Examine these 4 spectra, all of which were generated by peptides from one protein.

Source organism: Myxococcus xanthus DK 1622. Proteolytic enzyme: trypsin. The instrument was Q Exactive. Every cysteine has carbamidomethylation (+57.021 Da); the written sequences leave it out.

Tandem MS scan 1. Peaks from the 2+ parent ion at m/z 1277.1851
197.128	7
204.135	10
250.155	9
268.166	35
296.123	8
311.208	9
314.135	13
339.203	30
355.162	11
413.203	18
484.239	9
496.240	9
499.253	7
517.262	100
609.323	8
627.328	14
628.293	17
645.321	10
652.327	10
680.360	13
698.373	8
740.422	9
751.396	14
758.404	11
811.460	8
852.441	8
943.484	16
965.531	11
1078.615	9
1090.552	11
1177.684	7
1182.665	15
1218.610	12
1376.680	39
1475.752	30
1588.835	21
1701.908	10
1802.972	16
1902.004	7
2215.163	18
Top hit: APVAPSEVTLLVTGGAFGQLQPSEGK (confidence 99%)
Ion assignments: {"197.128": "int(PV)", "204.135": "y2", "250.155": "b3-H2O", "268.166": "b3", "296.123": "int(PSE-H2O)", "311.208": "a4", "314.135": "int(PSE)", "339.203": "b4", "413.203": "int(PSEV)", "499.253": "y5-H2O", "517.262": "y5", "628.293": "y6-NH3", "645.321": "y6", "652.327": "b7", "751.396": "b8", "758.404": "y7", "852.441": "b9", "943.484": "y9", "965.531": "b10", "1078.615": "b11", "1090.552": "y10", "1177.684": "b12", "1218.610": "y12", "1376.680": "y14", "1475.752": "y15", "1588.835": "y16", "1701.908": "y17", "1802.972": "y18", "2215.163": "y22"}

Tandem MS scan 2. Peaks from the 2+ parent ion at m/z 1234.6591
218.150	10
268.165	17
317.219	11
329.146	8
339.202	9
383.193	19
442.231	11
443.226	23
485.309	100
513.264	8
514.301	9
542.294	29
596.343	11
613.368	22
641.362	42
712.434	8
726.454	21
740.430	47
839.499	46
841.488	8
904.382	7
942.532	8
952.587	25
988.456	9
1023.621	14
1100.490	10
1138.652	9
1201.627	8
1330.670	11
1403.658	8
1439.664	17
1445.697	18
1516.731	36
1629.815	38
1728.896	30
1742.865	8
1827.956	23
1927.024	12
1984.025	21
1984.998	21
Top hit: KAGADVVVVLADECVTDLQPAVAK (confidence 99%)
Ion assignments: {"218.150": "y2", "268.165": "int(PAV)", "317.219": "y3", "339.202": "int(LQP)", "443.226": "b5", "485.309": "y5", "514.301": "a6", "542.294": "b6", "596.343": "y6-NH3", "613.368": "y6", "641.362": "b7", "712.434": "a8", "726.454": "y7", "740.430": "b8", "839.499": "b9", "942.532": "y9", "952.587": "b10", "1023.621": "b11", "1138.652": "b12", "1201.627": "y11", "1330.670": "y12", "1445.697": "y13", "1516.731": "y14", "1629.815": "y15", "1728.896": "y16", "1742.865": "b17", "1827.956": "y17", "1927.024": "y18", "1984.025": "b19"}

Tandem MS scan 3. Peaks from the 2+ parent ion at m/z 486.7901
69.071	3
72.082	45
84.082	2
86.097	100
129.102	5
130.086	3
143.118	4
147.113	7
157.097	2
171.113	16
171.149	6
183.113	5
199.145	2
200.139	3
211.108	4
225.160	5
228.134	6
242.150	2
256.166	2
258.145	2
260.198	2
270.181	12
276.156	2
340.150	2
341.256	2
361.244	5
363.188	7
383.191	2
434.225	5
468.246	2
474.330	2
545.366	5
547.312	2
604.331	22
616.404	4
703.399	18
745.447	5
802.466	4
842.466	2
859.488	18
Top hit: IGVVGLASEK (confidence 99%)
Ion assignments: {"72.082": "Imm-V", "84.082": "Imm-K-NH3", "86.097": "Imm-L/I", "129.102": "y1-H2O", "130.086": "y1-NH3", "143.118": "a2", "147.113": "y1", "157.097": "int(GV)", "171.113": "b2", "171.149": "int(VV-CO)", "199.145": "int(VV)", "242.150": "int(GLA)", "256.166": "int(GVV)", "258.145": "y2-H2O", "270.181": "b3", "276.156": "y2", "363.188": "y3", "434.225": "y4", "547.312": "y5", "604.331": "y6", "703.399": "y7", "802.466": "y8", "842.466": "y9-NH3", "859.488": "y9"}

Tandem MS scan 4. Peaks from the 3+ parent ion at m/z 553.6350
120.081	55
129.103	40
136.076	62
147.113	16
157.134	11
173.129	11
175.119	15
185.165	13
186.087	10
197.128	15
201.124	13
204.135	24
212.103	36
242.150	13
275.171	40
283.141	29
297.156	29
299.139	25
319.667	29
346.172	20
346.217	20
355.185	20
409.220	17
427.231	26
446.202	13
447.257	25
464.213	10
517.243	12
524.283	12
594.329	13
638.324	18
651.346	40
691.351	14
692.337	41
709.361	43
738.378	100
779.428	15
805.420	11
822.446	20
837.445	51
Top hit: QLANPNALVSGFTAAGK (confidence 99%)
Ion assignments: {"120.081": "Imm-F", "129.103": "y1-H2O", "147.113": "y1", "186.087": "int(AN)", "204.135": "y2", "212.103": "int(NP)", "242.150": "b2", "275.171": "y3", "283.141": "int(ANP)", "409.220": "b4-H2O", "427.231": "b4", "447.257": "y5", "524.283": "b5", "594.329": "y6", "638.324": "b6", "651.346": "y7", "691.351": "b7-H2O", "692.337": "b7-NH3", "709.361": "b7", "738.378": "y8", "805.420": "b8-NH3", "822.446": "b8", "837.445": "y9"}

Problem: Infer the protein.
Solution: 5'-nucleotidase family protein (MXAN_2470, Q1D9I3).

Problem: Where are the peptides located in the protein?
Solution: APVAPSEVTLLVTGGAFGQLQPSEGK (46-71), IGVVGLASEK (195-204), KAGADVVVVLADECVTDLQPAVAK (235-258), QLANPNALVSGFTAAGK (425-441).

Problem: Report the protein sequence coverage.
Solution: Coverage by residue: 77 of 513 (15%).